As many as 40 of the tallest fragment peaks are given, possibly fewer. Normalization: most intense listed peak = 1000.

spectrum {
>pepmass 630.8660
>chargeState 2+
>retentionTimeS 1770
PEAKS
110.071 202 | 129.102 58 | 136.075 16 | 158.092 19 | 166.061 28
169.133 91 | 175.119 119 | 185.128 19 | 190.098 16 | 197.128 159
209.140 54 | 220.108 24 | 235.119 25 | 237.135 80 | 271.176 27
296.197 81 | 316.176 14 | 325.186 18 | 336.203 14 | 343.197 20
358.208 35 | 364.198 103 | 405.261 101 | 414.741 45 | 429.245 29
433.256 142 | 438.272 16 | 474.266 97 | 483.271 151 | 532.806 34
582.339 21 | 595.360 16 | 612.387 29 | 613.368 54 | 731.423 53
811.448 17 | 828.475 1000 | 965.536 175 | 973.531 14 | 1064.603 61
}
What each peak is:
175.119  y(1) +R
731.423  y(7)
828.475  y(8) +P
414.741  y(8) 2+
965.536  y(9) +H
483.271  y(9) 2+
1064.603  y(10) +V
532.806  y(10) 2+
582.339  y(11) 2+ +V
197.128  b(2) +PV
296.197  b(3) +V
433.256  b(4) +H
973.531  b(10)
158.092  y(1)-NH3
271.176  y(2)-NH3
811.448  y(8)-NH3
169.133  a(2)
405.261  a(4)
185.128  int AL
209.140  int VH-CO
235.119  int HP
237.135  int VH
336.203  int VVH
110.071  immonium H
Peptide: PVVHPVCAVALR [almost certain]
PTMs: none
Molecular formula: C57H97N17O13S
Calculated monoisotopic mass: 1259.7172 Da
Precursor error: +0.2 ppm
From protein: Uncharacterized protein (Amuc_0362, B2UMZ5)
Residues: 34-45
Observed mass: 1259.717 Da

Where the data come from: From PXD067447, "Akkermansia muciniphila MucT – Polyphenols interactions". Sampled organism(s): Akkermansia muciniphila ATCC BAA-835. Conditions of this sample: strain: MucT (ATCC BAA-835); material: cells; medium: basal medium; treatment: vehicle control; time: 21 h. Protease used: trypsin. Fragmentation was carried out by HCD, with Orbitrap Exploris 480 as the instrument.